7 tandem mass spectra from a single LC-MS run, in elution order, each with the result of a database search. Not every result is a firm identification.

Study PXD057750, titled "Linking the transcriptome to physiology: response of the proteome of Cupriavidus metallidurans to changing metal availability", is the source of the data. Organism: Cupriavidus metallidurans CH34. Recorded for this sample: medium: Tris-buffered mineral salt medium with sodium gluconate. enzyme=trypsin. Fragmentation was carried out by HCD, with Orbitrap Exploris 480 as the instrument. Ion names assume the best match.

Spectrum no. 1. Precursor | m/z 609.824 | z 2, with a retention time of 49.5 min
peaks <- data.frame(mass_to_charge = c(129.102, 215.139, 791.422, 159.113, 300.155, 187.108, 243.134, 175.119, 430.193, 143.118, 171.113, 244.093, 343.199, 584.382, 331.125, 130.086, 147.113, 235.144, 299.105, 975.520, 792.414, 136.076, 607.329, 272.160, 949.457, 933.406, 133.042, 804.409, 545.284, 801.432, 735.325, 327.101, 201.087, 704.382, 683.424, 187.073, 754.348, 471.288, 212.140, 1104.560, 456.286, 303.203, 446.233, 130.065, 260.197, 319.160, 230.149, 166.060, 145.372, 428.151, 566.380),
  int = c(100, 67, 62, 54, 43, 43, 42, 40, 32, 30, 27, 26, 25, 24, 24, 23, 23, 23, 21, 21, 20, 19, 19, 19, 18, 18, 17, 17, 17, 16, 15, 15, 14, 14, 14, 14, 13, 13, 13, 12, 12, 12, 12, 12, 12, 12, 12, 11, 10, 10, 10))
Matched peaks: no ion series assigned
Match: not identified
Neutral mass: 1217.633 Da

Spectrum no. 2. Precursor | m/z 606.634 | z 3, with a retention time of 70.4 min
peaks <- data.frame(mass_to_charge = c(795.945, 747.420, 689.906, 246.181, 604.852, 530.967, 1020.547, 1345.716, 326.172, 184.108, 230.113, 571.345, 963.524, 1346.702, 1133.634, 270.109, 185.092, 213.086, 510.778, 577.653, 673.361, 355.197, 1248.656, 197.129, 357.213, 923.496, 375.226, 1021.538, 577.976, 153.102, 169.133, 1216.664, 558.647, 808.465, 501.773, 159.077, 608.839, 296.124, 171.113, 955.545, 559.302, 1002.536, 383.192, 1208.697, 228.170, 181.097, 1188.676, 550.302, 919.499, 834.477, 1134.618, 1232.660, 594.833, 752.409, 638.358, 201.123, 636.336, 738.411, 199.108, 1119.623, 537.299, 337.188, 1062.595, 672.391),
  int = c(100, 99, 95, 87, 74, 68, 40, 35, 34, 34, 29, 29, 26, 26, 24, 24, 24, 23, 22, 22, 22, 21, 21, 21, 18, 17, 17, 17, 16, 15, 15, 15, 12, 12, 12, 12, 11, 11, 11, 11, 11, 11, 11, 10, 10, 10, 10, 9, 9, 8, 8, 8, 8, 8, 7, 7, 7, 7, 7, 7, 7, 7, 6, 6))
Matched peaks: no ion series assigned
Match: no confident match
Neutral mass: 1816.880 Da
Several fragments fit a peptide of similar m/z: AGTPDGLPRPSVTPVEVK (3+, m/z 607.34): 230.113 (b3), 246.181 (y2), 375.226 (y3), 571.345 (y5), 672.391 (y6), 955.545 (y9), 1208.697 (y11), 1346.702 (b14)

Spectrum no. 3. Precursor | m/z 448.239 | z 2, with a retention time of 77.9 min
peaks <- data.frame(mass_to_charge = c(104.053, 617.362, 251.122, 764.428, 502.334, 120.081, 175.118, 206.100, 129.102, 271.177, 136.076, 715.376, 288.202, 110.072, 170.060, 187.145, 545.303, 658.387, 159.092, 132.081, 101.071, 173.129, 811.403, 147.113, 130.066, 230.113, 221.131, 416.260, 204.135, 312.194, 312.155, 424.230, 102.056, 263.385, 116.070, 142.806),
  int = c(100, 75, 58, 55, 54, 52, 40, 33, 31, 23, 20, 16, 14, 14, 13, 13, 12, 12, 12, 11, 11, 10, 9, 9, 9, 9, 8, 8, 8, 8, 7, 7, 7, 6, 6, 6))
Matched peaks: 104.053 (M immonium), 120.081 (F immonium), 175.118 (y1), 251.122 (a2), 271.177 (y2-NH3), 288.202 (y2), 502.334 (y4), 617.362 (y5), 764.428 (y6)
Match: MFDTILR 90%
Molecular formula: C40H66N10O11S
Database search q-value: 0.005
Neutral mass: 894.463 Da
Residues whose order the peaks leave open: T4-I5

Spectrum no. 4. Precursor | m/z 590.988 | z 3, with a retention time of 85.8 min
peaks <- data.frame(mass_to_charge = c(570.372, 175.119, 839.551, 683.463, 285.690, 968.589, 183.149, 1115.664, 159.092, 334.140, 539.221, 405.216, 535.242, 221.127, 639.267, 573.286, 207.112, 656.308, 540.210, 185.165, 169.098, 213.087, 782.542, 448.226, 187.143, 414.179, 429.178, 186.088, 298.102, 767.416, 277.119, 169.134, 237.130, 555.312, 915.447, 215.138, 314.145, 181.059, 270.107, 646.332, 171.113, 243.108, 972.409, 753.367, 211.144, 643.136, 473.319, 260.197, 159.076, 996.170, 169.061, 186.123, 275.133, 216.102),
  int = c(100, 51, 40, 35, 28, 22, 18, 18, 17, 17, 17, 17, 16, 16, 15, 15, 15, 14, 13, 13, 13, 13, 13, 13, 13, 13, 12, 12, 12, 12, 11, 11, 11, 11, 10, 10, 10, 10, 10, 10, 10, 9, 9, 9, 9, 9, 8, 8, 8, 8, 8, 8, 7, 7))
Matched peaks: no ion series assigned
Match: no peptide assigned
Neutral mass: 1769.942 Da

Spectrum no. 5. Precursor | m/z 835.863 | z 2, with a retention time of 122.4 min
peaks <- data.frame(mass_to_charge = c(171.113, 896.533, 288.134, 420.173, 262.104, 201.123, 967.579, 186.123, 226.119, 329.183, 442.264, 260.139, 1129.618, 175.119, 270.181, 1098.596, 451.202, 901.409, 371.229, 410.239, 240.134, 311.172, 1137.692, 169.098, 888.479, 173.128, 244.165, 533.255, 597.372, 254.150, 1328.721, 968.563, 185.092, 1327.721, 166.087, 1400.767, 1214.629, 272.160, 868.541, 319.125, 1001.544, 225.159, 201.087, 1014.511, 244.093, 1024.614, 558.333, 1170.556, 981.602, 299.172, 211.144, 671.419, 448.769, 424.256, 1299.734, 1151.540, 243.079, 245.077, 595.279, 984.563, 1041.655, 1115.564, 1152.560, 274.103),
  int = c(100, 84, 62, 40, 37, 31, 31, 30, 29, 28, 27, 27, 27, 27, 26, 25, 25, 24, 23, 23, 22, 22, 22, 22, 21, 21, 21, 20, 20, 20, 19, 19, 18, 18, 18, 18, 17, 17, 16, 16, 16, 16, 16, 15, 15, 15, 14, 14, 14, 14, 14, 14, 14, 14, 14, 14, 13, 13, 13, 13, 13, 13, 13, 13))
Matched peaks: no ion series assigned
Match: not identified
Neutral mass: 1669.711 Da

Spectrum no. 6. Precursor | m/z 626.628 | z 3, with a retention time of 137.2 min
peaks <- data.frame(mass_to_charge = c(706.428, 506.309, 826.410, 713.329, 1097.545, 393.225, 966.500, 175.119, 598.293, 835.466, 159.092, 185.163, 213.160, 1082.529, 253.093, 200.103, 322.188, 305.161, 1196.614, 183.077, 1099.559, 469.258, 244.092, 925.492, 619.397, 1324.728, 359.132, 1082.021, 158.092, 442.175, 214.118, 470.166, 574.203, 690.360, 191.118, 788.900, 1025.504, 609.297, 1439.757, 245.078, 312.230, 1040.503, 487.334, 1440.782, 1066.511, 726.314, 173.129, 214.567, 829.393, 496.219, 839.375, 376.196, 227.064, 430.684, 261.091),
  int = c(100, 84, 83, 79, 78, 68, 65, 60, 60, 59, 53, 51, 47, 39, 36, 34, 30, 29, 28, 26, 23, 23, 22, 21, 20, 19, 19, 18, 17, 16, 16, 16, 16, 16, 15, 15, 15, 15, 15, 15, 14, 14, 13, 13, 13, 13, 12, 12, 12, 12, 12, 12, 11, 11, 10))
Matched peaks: no ion series assigned
Match: none found
Neutral mass: 1876.862 Da

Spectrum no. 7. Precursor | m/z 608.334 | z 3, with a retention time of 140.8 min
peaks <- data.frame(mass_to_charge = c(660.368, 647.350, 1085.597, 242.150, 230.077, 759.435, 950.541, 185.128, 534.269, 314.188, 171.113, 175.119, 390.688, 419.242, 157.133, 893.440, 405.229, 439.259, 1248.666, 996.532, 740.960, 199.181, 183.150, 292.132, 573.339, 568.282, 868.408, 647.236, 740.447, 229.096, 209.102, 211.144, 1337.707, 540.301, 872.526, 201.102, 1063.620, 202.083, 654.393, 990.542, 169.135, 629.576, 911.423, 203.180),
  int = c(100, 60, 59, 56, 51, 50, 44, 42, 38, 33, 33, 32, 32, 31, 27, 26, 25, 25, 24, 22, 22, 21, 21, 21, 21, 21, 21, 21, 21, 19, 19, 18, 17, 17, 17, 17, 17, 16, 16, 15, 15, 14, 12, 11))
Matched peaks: 171.113 (b2), 175.119 (y1), 419.242 (y3), 534.269 (y4), 568.282 (internal PVAHY), 647.350 (y5), 1085.597 (y9), 1248.666 (y10)
Match: VAPVAHYPDLLLDMLR 90%
Molecular formula: C84H135N21O22S
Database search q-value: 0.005
Neutral mass: 1821.980 Da
Residues whose order the peaks leave open: V1-A2, P3-H6, P8-L11, M14-L15